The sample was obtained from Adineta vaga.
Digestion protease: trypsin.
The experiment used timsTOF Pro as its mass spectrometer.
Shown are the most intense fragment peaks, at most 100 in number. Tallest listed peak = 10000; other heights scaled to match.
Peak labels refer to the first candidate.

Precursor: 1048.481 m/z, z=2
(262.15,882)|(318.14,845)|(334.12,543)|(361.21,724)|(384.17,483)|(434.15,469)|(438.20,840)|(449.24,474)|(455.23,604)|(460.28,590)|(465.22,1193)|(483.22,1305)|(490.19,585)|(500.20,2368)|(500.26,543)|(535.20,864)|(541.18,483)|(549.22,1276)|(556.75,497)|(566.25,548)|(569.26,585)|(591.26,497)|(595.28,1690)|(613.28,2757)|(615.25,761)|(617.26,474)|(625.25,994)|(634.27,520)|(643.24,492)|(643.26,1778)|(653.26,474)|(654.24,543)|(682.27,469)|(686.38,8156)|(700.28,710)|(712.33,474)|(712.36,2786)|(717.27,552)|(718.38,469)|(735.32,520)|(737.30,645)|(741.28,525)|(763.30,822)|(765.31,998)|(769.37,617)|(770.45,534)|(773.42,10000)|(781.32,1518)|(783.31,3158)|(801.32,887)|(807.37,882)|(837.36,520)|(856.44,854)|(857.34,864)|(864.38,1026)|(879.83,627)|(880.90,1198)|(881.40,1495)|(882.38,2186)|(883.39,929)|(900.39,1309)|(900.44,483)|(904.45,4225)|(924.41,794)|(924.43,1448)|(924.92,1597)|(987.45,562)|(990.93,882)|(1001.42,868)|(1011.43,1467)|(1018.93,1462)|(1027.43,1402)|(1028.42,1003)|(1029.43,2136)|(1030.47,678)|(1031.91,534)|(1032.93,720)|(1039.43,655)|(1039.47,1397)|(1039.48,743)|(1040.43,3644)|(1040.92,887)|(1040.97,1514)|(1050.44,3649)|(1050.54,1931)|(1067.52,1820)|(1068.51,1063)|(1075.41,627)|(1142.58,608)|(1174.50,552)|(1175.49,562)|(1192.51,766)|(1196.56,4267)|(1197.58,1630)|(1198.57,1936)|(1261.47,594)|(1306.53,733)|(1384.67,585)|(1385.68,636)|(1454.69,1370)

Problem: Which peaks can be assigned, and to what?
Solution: y2 = 262.15 | y3 = 361.21 | y4 = 460.28 | y6 = 686.38 | y7 = 773.42 | y8 = 904.45 | y9 = 1067.52 | y10 = 1196.56 | y14²⁺ = 807.37 | y15²⁺ = 880.90 | y16²⁺ = 924.41 | b4 = 483.22 | b5 = 643.26 | b6 = 700.28 | b7 = 801.32 | b8 = 900.39 | b9 = 1029.43 | b10 = 1192.51 | b3-H2O = 318.14 | b4-H2O = 465.22 | b5-H2O = 625.25 | b6-H2O = 682.27 | b7-H2O = 783.31 | b8-H2O = 882.38 | b9-H2O = 1011.43 | b10-H2O = 1174.50 | a4 = 455.23 | p-H2O²⁺ = 1039.47 | y15²⁺ isotope = 881.40 | y16²⁺ isotope = 924.92

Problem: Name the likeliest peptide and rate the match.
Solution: TFSFC(cam)GTVEYMSPEVVSR
Posterior probability: 99%

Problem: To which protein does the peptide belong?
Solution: non-specific serine/threonine protein kinase (EDS130_LOCUS9899, A0A813ZSX8, Adineta ricciae), residues 613 to 630; it is shared, with other genes numbering 16.

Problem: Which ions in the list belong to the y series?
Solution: y2, y3, y4, y6, y7, y8, y9, y10, y14, y15 and y16.

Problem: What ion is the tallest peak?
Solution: Assignment for m/z 773.42: y7, i.e. the last 7 residues (SPEVVSR), charge 1+.